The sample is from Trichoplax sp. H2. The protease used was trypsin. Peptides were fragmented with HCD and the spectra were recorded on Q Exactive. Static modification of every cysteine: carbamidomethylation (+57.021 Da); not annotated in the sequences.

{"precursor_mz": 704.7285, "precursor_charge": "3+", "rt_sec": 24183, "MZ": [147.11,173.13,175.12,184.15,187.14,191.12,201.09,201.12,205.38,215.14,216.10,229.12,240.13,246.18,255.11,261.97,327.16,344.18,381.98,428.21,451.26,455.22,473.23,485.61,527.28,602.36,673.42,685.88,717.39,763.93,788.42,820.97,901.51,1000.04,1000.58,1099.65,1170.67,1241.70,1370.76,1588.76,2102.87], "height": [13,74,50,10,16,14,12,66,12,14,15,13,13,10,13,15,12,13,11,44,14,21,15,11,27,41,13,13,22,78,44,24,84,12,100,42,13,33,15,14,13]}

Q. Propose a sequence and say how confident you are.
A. LSGNTIGVEAAVVIADALKDR (0.99)

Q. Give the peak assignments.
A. 175.12 is y1, 602.36 is y5, 717.39 is y6, 788.42 is y7, 901.51 is y8, 451.26 is y8 2+, 1000.58 is y9, 1099.65 is y10, 1170.67 is y11, 1241.70 is y12, 1370.76 is y13, 685.88 is y13 2+, 763.93 is y15 2+, 1000.04 is y20 2+, 201.12 is b2, 473.23 is b5, 240.13 is b3-H2O, 455.22 is b5-H2O, 173.13 is a2, 187.14 is int. TI-CO, 201.09 is int. EA, 215.14 is int. TI, 216.10 is int. NT, 229.12 is int. VE

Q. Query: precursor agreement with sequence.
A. That is an error of +2.4 ppm, since the calculated m/z is 704.7268.